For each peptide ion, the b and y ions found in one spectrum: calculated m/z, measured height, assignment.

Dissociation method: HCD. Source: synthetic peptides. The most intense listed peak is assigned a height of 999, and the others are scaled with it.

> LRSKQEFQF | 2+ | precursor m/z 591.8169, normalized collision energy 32
m/z 166.086 intensiteit 453 [y1]
m/z 270.192 intensiteit 168 [b2]
m/z 294.145 intensiteit 450 [y2]
m/z 371.714 intensiteit 282 [b6^2]
m/z 445.248 intensiteit 457 [b7^2]
m/z 485.319 intensiteit 433 [b4]
m/z 509.277 intensiteit 386 [b8^2]
m/z 613.378 intensiteit 382 [b5]
m/z 742.421 intensiteit 999 [b6]
m/z 889.489 intensiteit 800 [b7]
m/z 1017.548 intensiteit 213 [b8]

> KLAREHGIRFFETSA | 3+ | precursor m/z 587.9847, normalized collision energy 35
m/z 177.087 intensiteit 657 [y2]
m/z 242.186 intensiteit 22 [b2]
m/z 278.135 intensiteit 40 [y3]
m/z 368.217 intensiteit 89 [b6^2]
m/z 396.727 intensiteit 36 [b7^2]
m/z 469.325 intensiteit 51 [b4]
m/z 531.320 intensiteit 116 [b9^2]
m/z 598.367 intensiteit 59 [b5]
m/z 604.854 intensiteit 58 [b10^2]
m/z 678.388 intensiteit 155 [b11^2]
m/z 725.365 intensiteit 35 [y12^2]
m/z 742.910 intensiteit 999 [b12^2]
m/z 760.884 intensiteit 220 [y13^2]
m/z 793.434 intensiteit 199 [b13^2]
m/z 817.426 intensiteit 287 [y14^2]
m/z 836.950 intensiteit 66 [b14^2]
m/z 857.415 intensiteit 27 [y7]
m/z 970.499 intensiteit 44 [y8]
m/z 1027.521 intensiteit 49 [y9]

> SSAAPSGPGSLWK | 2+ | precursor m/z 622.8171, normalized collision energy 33
m/z 147.113 intensiteit 302 [y1]
m/z 175.071 intensiteit 110 [b2]
m/z 246.108 intensiteit 674 [b3]
m/z 317.146 intensiteit 223 [b4]
m/z 333.192 intensiteit 81 [y2]
m/z 446.276 intensiteit 33 [y3]
m/z 464.748 intensiteit 579 [y9^2]
m/z 500.267 intensiteit 121 [y10^2]
m/z 579.301 intensiteit 58 [y12^2]
m/z 687.382 intensiteit 106 [y6]
m/z 744.404 intensiteit 268 [y7]
m/z 831.436 intensiteit 196 [y8]
m/z 928.489 intensiteit 999 [y9]
m/z 999.526 intensiteit 79 [y10]
m/z 1070.563 intensiteit 46 [y11]

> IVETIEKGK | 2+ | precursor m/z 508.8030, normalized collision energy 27
m/z 147.113 intensiteit 17 [y1]
m/z 204.134 intensiteit 32 [y2]
m/z 213.160 intensiteit 490 [b2]
m/z 332.229 intensiteit 72 [y3]
m/z 342.202 intensiteit 77 [b3]
m/z 402.727 intensiteit 118 [y7^2]
m/z 443.250 intensiteit 63 [b4]
m/z 452.261 intensiteit 233 [y8^2]
m/z 461.272 intensiteit 85 [y4]
m/z 556.334 intensiteit 12 [b5]
m/z 574.356 intensiteit 85 [y5]
m/z 675.404 intensiteit 281 [y6]
m/z 685.377 intensiteit 12 [b6]
m/z 804.446 intensiteit 999 [y7]
m/z 870.493 intensiteit 8 [b8]
m/z 903.515 intensiteit 171 [y8]

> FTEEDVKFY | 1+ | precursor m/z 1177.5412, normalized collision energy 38
m/z 182.081 intensiteit 94 [y1]
m/z 249.123 intensiteit 999 [b2]
m/z 329.150 intensiteit 437 [y2]
m/z 378.166 intensiteit 446 [b3]
m/z 457.245 intensiteit 542 [y3]
m/z 507.209 intensiteit 354 [b4]
m/z 556.313 intensiteit 34 [y4]
m/z 622.235 intensiteit 614 [b5]
m/z 721.304 intensiteit 48 [b6]
m/z 849.399 intensiteit 38 [b7]
m/z 996.467 intensiteit 78 [b8]

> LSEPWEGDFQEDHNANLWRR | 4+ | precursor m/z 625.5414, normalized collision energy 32
m/z 175.119 intensiteit 143 [y1]
m/z 201.123 intensiteit 228 [b2]
m/z 330.166 intensiteit 18 [b3]
m/z 394.536 intensiteit 20 [y9^3]
m/z 465.257 intensiteit 84 [y7^2]
m/z 529.259 intensiteit 132 [y12^3]
m/z 533.786 intensiteit 673 [y8^2]
m/z 567.601 intensiteit 29 [y13^3]
m/z 586.608 intensiteit 284 [y14^3]
m/z 591.300 intensiteit 205 [y9^2]
m/z 629.622 intensiteit 144 [y15^3]
m/z 655.821 intensiteit 400 [y10^2]
m/z 691.649 intensiteit 62 [y16^3]
m/z 719.850 intensiteit 240 [y11^2]
m/z 724.000 intensiteit 637 [y17^3]
m/z 793.385 intensiteit 470 [y12^2]
m/z 850.898 intensiteit 122 [y13^2]
m/z 879.409 intensiteit 961 [y14^2]
m/z 943.930 intensiteit 999 [y15^2]
m/z 1036.970 intensiteit 438 [y16^2]
m/z 1066.565 intensiteit 76 [y8]
m/z 1085.496 intensiteit 147 [y17^2]

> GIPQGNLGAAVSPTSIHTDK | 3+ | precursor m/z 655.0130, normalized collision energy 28
m/z 147.113 intensiteit 128 [y1]
m/z 171.113 intensiteit 201 [b2]
m/z 350.685 intensiteit 38 [y6^2]
m/z 363.187 intensiteit 102 [y3]
m/z 449.735 intensiteit 786 [y8^2]
m/z 493.251 intensiteit 641 [y9^2]
m/z 500.246 intensiteit 127 [y4]
m/z 542.785 intensiteit 136 [y10^2]
m/z 567.289 intensiteit 114 [b6]
m/z 578.304 intensiteit 106 [y11^2]
m/z 613.330 intensiteit 51 [y5]
m/z 642.333 intensiteit 44 [y13^2]
m/z 700.362 intensiteit 108 [y6]
m/z 784.407 intensiteit 124 [y16^2]
m/z 801.410 intensiteit 93 [y7]
m/z 808.431 intensiteit 249 [b9]
m/z 848.437 intensiteit 70 [y17^2]
m/z 896.963 intensiteit 813 [y18^2]
m/z 898.463 intensiteit 999 [y8]
m/z 985.495 intensiteit 769 [y9]
m/z 1084.563 intensiteit 140 [y10]
m/z 1155.600 intensiteit 93 [y11]
m/z 1283.659 intensiteit 66 [y13]

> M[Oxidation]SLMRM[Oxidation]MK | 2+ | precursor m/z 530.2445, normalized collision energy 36
m/z 147.113 intensiteit 999 [y1]
m/z 235.075 intensiteit 842 [b2]
m/z 278.153 intensiteit 270 [y2]
m/z 318.154 intensiteit 82 [b5^2]
m/z 348.159 intensiteit 403 [b3]
m/z 356.669 intensiteit 35 [y5^2]
m/z 391.672 intensiteit 167 [b6^2]
m/z 413.211 intensiteit 236 [y6^2]
m/z 425.189 intensiteit 87 [y3]
m/z 456.727 intensiteit 614 [y7^2]
m/z 581.290 intensiteit 246 [y4]
m/z 635.300 intensiteit 263 [b5]
m/z 712.330 intensiteit 797 [y5]
m/z 782.336 intensiteit 167 [b6]
m/z 825.414 intensiteit 633 [y6]
m/z 912.446 intensiteit 450 [y7]

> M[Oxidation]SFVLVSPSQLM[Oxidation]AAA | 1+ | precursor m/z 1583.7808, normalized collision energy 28
m/z 235.075 intensiteit 11 [b2]
m/z 379.165 intensiteit 16 [y4]
m/z 382.143 intensiteit 20 [b3]
m/z 481.212 intensiteit 70 [b4]
m/z 492.249 intensiteit 30 [y5]
m/z 594.296 intensiteit 93 [b5]
m/z 620.307 intensiteit 25 [y6]
m/z 693.364 intensiteit 133 [b6]
m/z 707.339 intensiteit 13 [y7]
m/z 780.396 intensiteit 106 [b7]
m/z 804.392 intensiteit 999 [y8]
m/z 877.449 intensiteit 17 [b8]
m/z 891.424 intensiteit 877 [y9]
m/z 964.481 intensiteit 30 [b9]
m/z 990.492 intensiteit 108 [y10]
m/z 1092.539 intensiteit 63 [b10]
m/z 1103.577 intensiteit 104 [y11]
m/z 1202.645 intensiteit 28 [y12]
m/z 1205.623 intensiteit 136 [b11]
m/z 1349.713 intensiteit 14 [y13]
m/z 1352.659 intensiteit 68 [b12]
m/z 1423.696 intensiteit 90 [b13]
m/z 1494.733 intensiteit 116 [b14]

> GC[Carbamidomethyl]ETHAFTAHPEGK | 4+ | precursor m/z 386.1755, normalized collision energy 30
m/z 147.113 intensiteit 140 [y1]
m/z 167.092 intensiteit 15 [y3^2]
m/z 204.134 intensiteit 510 [y2]
m/z 215.618 intensiteit 463 [y4^2]
m/z 218.059 intensiteit 164 [b2]
m/z 284.148 intensiteit 81 [y5^2]
m/z 319.666 intensiteit 48 [y6^2]
m/z 333.177 intensiteit 175 [y3]
m/z 365.517 intensiteit 165 [y10^3]
m/z 370.190 intensiteit 130 [y7^2]
m/z 399.200 intensiteit 104 [y11^3]
m/z 430.230 intensiteit 999 [y4]
m/z 443.725 intensiteit 121 [y8^2]
m/z 479.243 intensiteit 118 [y9^2]
m/z 547.773 intensiteit 90 [y10^2]
m/z 567.289 intensiteit 89 [y5]
m/z 638.326 intensiteit 95 [y6]
m/z 739.373 intensiteit 149 [y7]
m/z 886.442 intensiteit 47 [y8]
m/z 957.479 intensiteit 29 [y9]